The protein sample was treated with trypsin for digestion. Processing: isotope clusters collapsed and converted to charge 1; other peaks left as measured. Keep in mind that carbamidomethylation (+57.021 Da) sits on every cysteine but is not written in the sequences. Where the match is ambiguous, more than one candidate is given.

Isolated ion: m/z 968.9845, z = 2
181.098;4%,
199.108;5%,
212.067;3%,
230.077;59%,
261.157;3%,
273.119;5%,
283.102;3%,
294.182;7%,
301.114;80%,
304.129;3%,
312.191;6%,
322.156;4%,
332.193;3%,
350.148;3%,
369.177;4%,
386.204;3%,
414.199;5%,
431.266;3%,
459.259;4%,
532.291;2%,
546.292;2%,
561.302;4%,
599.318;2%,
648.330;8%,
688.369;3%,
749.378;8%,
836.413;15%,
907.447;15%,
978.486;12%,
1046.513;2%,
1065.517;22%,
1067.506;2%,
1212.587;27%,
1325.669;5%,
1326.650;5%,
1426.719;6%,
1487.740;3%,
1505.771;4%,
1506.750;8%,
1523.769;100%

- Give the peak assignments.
  181.098 [internal-PT-H2O], 199.108 [internal-PT], 212.067 [b2-H2O], 230.077 [b2], 261.157 [y2], 273.119 [a3], 283.102 [b3-H2O], 294.182 [internal-IPT-H2O], 301.114 [b3], 312.191 [internal-IPT], 332.193 [y3], 386.204 [a4], 414.199 [b4], 459.259 [internal-PTLF], 546.292 [internal-PTLFS], 561.302 [y5], 648.330 [y6], 749.378 [y7], 836.413 [y8], 907.447 [y9], 978.486 [y10], 1065.517 [y11], 1212.587 [y12], 1325.669 [y13], 1426.719 [y14], 1505.771 [y15-H2O], 1506.750 [y15-NH3], 1523.769 [y15]

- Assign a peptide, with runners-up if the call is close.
  DNAIPTLFSAASTSTQANK (prob. 99%)

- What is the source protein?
  Uncharacterized protein LOC113505478 (LOC113505478, A0A7E5WUP4, Trichoplusia ni), residues 73 to 91.